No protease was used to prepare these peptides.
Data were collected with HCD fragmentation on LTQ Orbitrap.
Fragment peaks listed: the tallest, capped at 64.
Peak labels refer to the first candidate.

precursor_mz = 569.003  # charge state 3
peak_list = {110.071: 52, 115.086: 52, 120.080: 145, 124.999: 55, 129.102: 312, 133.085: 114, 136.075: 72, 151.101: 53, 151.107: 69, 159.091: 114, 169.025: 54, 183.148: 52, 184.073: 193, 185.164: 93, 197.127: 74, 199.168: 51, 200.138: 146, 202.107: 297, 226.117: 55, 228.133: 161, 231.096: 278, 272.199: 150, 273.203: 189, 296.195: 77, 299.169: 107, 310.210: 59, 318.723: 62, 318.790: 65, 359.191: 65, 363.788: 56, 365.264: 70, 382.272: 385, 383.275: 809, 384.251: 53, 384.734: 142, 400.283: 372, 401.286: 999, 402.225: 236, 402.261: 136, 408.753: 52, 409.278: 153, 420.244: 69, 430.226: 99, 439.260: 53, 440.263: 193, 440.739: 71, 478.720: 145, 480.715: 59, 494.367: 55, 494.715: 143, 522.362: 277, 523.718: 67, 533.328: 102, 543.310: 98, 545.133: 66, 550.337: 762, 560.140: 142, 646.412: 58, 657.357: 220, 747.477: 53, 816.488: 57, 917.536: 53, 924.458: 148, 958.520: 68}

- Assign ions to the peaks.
  - y2, 231.10
- b5, 522.36
- y6, 657.36
- b4, 409.28
- y4, 430.23
- y5, 543.31
- y9, 958.52
- y3, 359.19
- b3, 310.21
- b8-H2O, 816.49
- a5, 494.37
- b9-H2O, 917.54
- b7, 747.48
- a2, 183.15

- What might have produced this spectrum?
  {"LPVVLPQSTLNLAKPD": "very strong, 99%"}

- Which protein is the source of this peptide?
  Serine protease 23 (PRSS23, O95084), residues 37 to 52.